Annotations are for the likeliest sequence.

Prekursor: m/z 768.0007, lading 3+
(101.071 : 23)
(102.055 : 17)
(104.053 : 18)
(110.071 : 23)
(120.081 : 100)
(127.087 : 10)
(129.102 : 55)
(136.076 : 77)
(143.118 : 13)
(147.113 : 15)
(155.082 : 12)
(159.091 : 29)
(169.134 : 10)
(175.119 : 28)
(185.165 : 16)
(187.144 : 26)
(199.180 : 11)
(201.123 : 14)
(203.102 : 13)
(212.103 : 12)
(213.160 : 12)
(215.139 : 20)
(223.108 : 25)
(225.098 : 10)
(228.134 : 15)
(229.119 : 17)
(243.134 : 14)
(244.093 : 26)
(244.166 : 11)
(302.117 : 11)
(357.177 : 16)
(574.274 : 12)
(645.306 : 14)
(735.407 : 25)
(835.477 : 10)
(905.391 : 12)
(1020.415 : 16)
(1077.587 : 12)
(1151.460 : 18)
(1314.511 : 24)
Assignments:
* 101.071 = Q immonium
* 102.055 = E immonium
* 104.053 = M immonium
* 110.071 = H immonium
* 120.081 = F immonium
* 127.087 = a2
* 136.076 = Y immonium
* 155.082 = b2
* 175.119 = y1
* 244.093 = int(QD)
* 302.117 = b3
* 574.274 = y4
* 645.306 = y5
* 905.391 = y7
* 1020.415 = y8
* 1151.460 = y9
* 1314.511 = y10
Best match: GPM(+15.99)LMQDVVYMDEMAHFDR as its M+1 isotope - very likely / GPMLM(+15.99)QDVVYMDEMAHFDR as its M+1 isotope - long shot
The site of the modification is ambiguous.
Mods: oxidation on M3 | Share of listed intensity explained: 52% | Backbone bonds with an ion: 9 of 18 | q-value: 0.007

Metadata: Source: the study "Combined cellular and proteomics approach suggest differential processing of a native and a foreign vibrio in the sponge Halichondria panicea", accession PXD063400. Sample details: organism: Halichondria panicea; material: dissociated sponge cells. Proteolytic enzyme: trypsin. The peptide ions were fragmented by HCD; the mass spectrometer was Q Exactive Plus.